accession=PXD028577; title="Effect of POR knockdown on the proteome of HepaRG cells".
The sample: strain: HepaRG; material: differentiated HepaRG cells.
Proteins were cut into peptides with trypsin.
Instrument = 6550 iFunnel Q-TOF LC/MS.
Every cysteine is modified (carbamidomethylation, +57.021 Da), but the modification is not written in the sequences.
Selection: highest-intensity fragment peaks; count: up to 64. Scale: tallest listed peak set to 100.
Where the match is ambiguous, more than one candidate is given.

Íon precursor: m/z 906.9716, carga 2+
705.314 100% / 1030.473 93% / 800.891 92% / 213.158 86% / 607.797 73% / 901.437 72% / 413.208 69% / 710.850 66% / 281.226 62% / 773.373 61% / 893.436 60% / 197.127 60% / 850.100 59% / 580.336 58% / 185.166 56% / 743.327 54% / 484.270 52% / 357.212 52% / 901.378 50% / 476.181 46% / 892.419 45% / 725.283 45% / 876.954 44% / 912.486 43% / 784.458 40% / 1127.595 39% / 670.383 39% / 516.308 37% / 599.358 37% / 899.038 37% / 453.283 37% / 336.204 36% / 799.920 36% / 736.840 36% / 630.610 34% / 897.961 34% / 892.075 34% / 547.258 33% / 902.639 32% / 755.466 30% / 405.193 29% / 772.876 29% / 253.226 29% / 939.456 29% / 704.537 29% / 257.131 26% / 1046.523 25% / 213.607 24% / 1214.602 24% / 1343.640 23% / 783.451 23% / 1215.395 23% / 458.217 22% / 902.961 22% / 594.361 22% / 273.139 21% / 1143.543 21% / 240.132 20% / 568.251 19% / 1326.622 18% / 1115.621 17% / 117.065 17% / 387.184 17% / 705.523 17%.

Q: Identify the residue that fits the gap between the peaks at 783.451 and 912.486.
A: It works out to 129.035, which fits glutamate (E) (residue mass 129.043).

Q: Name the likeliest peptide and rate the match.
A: VLGSLEALEPVHYEEK
Reliability: very high, 99%

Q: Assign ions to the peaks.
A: 405.193 (y(3)+), 568.251 (y(4)+), 705.314 (y(5)+), 901.437 (y(7)+), 1030.473 (y(8)+), 1143.543 (y(9)+), 1214.602 (y(10)+), 607.797 (y(10)++), 1343.640 (y(11)+), 800.891 (y(14)++), 213.158 (b(2)+), 357.212 (b(4)+), 670.383 (b(7)+), 783.451 (b(8)+), 912.486 (b(9)+), 387.184 (y(3)-H2O+), 1326.622 (y(11)-NH3+), 185.166 (a(2)+), 897.961 (precursor-H2O++)